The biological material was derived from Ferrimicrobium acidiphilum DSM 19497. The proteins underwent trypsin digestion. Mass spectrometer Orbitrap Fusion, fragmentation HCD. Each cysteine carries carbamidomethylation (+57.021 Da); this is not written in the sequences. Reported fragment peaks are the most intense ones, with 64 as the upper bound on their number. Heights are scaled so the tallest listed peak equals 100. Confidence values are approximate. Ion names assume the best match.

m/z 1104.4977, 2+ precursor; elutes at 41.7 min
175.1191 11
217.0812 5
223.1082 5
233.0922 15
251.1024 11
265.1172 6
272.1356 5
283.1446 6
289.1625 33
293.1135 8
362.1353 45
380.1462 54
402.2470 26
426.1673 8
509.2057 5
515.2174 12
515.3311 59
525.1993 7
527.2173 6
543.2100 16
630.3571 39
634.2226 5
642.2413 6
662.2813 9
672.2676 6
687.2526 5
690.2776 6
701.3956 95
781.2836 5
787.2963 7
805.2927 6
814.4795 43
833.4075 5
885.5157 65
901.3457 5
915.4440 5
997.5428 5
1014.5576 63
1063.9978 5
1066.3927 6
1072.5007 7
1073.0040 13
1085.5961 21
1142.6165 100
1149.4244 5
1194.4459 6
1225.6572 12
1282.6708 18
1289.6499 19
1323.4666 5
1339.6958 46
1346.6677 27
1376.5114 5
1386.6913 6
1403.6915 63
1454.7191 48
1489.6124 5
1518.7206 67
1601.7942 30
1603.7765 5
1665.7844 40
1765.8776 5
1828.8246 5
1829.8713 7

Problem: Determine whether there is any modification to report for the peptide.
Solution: Yes, it has oxidation on M9.

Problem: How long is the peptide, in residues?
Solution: 20 amino acid residues.

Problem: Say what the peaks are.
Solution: y1 (175.1191), SE internal (217.0812), a2 (223.1082), b2-H2O (233.0922), b2 (251.1024), EY-CO internal (265.1172), y2-NH3 (272.1356), y2 (289.1625), EY internal (293.1135), b3-H2O (362.1353), b3 (380.1462), y3 (402.2470), YFD internal (426.1673), a4 (515.2174), y4 (515.3311), b4-H2O (525.1993), SEYF internal (527.2173), b4 (543.2100), y5 (630.3571), a5 (662.2813), b5-H2O (672.2676), b5 (690.2776), y6 (701.3956), b6-H2O (787.2963), y7 (814.4795), y16++ (833.4075), y8 (885.5157), b8-H2O (901.3457), y9-NH3 (997.5428), y9 (1014.5576), b9 (1066.3927), p-CH4SO++ (1072.5007), p-CH4SO++ isotope (1073.0040), y10 (1085.5961), y11 (1142.6165), b11 (1194.4459), y12-CH4SO (1225.6572), y13-CH4SO (1282.6708), y12 (1289.6499), y14-CH4SO (1339.6958), y13 (1346.6677), b13-H2O (1376.5114), y14 (1403.6915), y15-CH4SO (1454.7191), y15 (1518.7206), y16-CH4SO (1601.7942), y16 (1665.7844)

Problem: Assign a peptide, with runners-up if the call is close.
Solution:
- YSEYFDGGM(ox)GAEAIADLINR | very strong, 99%

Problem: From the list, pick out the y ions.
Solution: y1, y2, y3, y4, y5, y6, y7, y8, y9, y10, y11, y12, y13, y14, y15 and y16.

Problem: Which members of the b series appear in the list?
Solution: b2, b3, b4, b5, b9 and b11.

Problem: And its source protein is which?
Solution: DNA-directed RNA polymerase subunit beta' (rpoC, A0A0D8FX28), residues 255 to 274.

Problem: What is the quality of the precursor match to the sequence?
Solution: The error is -1.5 ppm, given a calculated m/z of 1104.4993.